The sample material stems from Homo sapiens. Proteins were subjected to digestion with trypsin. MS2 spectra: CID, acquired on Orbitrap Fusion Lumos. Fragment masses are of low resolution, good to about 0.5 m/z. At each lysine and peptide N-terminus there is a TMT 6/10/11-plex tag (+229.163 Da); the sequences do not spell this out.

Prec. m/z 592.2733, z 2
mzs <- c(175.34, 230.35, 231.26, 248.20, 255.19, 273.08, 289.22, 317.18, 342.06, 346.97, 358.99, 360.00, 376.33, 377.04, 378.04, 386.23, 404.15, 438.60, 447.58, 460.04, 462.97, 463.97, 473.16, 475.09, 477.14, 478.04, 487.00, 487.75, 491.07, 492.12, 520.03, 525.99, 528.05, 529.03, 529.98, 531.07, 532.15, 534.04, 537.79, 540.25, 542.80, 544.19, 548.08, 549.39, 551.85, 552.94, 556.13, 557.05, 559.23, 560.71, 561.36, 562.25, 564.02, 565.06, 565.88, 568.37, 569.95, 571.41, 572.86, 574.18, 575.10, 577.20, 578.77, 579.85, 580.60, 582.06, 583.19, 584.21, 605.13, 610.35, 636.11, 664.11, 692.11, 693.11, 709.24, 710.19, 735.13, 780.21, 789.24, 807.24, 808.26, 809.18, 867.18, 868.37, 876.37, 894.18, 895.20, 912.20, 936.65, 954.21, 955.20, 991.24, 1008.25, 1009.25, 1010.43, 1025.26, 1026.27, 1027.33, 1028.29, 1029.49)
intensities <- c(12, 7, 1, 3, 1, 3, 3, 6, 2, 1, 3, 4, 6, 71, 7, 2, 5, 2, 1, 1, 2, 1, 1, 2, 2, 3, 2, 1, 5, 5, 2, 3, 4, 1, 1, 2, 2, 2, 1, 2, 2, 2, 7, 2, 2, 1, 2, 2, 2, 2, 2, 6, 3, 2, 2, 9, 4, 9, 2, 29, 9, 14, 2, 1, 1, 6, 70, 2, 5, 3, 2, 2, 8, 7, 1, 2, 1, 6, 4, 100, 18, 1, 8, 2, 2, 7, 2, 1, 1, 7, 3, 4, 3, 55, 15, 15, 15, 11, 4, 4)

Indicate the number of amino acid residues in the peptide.
10 amino acid residues.

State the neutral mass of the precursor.
From (m/z − 1.00728) × 2 we get 1182.532 Da.

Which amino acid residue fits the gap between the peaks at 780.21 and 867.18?
With a residue mass of 87.03, serine (S) matches the gap of 86.97.

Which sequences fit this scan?
SSSGGSDSDR
Reliability: high, 99%
Runners-up: none close

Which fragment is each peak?
807.24 = b(7), 377.04 = y(3), 583.19 = precursor-H2O++, 1009.25 = b(9), 808.26 = b(7) M+1, 1010.43 = b(9) M+1, 577.20 = a(5), 867.18 = y(9), 692.11 = b(6), 548.08 = b(4), 894.18 = b(8), 378.04 = y(3) M+1, 317.18 = b(1), 780.21 = y(8), 491.07 = b(3), 605.13 = b(5), 404.15 = b(2), 789.24 = b(7)-H2O, 360.00 = y(3)-NH3, 991.24 = b(9)-H2O, 358.99 = y(3)-H2O, 868.37 = y(9) M+1, 895.20 = b(8) M+1

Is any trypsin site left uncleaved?
Count: 0.